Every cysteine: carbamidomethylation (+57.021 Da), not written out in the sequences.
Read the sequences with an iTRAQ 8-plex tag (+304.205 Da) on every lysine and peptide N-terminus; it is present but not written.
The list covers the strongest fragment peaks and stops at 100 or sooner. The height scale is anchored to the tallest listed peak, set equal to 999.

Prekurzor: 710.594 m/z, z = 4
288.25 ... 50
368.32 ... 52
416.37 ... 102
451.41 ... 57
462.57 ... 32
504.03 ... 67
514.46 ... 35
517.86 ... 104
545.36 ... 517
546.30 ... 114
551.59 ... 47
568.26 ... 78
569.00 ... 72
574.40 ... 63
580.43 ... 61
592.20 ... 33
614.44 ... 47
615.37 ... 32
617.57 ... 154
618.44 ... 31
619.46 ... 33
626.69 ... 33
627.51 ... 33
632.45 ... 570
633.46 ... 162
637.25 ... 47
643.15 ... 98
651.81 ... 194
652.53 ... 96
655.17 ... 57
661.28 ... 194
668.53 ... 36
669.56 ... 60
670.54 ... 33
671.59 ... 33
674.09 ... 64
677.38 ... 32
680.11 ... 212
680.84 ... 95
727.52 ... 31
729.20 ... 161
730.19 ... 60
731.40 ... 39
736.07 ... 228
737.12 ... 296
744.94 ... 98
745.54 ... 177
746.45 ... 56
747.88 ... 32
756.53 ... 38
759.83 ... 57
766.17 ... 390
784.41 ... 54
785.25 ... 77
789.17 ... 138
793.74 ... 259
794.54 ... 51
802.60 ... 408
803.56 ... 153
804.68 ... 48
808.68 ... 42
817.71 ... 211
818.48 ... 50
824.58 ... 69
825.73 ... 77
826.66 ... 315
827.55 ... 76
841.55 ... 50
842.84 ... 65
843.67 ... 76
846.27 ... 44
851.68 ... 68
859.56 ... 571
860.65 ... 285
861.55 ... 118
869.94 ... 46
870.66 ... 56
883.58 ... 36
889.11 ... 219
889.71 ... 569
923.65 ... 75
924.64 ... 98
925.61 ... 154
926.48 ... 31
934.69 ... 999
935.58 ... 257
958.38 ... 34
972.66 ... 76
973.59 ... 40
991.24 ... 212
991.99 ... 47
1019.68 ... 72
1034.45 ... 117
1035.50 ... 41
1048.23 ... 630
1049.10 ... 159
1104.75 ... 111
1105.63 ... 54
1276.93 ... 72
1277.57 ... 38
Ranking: {"NMSHEDP(ox)GNVSYSEIGGLSEQIR": 0.40, "NMSH(ox)EDPGNVSYSEIGGLSEQIR": 0.30, "NM(ox)SHEDPGNVSYSEIGGLSEQIR": 0.25}
Neutral mass: 2838.347 Da
Matched peaks for the leading candidate:
- 288.25: y2
- 416.37: y3
- 545.36: y4
- 546.30: y4 13C
- 614.44: y5-H2O
- 632.45: y5
- 633.46: y5 13C
- 651.81: b9^2
- 727.52: y6-H2O
- 736.07: b11-H2O^2
- 744.94: b11^2
- 745.54: y6
- 802.60: y7
- 803.56: y7 13C
- 817.71: y15-H2O^2 or b12-H2O^2
- 826.66: y15^2 or b12^2
- 841.55: y8-H2O
- 859.56: y8
- 860.65: y8 13C
- 869.94: b13^2
- 925.61: b14-H2O^2
- 934.69: b14^2
- 972.66: y9
- 973.59: y9 13C
- 991.24: b15^2
- 1019.68: b16^2
- 1048.23: b17^2
- 1104.75: b18^2

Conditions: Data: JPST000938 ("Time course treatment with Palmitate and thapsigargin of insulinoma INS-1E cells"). Taxonomy: Rattus rattus. Protease: trypsin. Data were collected with CID fragmentation on LTQ Orbitrap Velos. Fragment m/z values are accurate only to about 0.5.